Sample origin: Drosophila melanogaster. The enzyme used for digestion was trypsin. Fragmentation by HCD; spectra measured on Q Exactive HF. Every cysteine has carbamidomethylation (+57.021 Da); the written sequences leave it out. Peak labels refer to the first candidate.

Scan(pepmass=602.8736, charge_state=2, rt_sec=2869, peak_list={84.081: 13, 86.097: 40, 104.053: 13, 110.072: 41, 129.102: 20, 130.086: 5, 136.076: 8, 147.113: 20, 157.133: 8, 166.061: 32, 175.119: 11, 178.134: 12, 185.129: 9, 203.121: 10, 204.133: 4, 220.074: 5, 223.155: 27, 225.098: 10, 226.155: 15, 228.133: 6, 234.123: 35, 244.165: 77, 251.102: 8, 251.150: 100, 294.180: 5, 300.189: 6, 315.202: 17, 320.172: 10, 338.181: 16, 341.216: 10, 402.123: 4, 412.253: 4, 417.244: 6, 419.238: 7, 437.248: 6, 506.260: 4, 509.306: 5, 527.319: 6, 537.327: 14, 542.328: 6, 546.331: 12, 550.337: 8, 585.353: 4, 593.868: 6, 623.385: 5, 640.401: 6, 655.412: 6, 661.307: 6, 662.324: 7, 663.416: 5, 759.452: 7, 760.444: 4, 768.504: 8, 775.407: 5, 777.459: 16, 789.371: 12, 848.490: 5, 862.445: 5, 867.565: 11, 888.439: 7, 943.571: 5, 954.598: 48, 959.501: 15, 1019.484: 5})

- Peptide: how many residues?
  It has 11 residues.

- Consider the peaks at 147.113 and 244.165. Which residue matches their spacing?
  A residue mass of 97.053, that of proline (P), matches the observed gap of 97.052.

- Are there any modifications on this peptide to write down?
  The answer is no.

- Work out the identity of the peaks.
  y1 = 147.113 | y2 = 244.165 | y3 = 315.202 | y5 = 542.328 | y6 = 655.412 | y7 = 768.504 | y8 = 867.565 | y9 = 954.598 | y10(2+) = 546.331 | b2 = 251.150 | b3 = 338.181 | b4 = 437.248 | b5 = 550.337 | b6 = 663.416 | b7 = 777.459 | y1-H2O = 129.102 | y1-NH3 = 130.086 | y2-H2O = 226.155 | y10-H2O(2+) = 537.327 | b3-H2O = 320.172 | b4-H2O = 419.238 | b7-H2O = 759.452 | b9-H2O = 943.571 | a2 = 223.155 | precursor-H2O(2+) = 593.868 | internal IA-CO = 157.133 | internal IA = 185.129 | internal HS = 225.098 | internal LN = 228.133 | internal SVL = 300.189 | internal LLN = 341.216 | internal LNIA = 412.253 | K-NH3 immonium = 84.081 | L/I immonium = 86.097 | H immonium = 110.072

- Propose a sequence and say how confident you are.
  LHSVLLNIAPK, 99%
Likely interfering peptide: CSPSLLNEMR/2 at m/z 603.78, with y1 = 175.119 | y5 = 662.324 | y6 = 775.407 | y7 = 862.445 | y8 = 959.501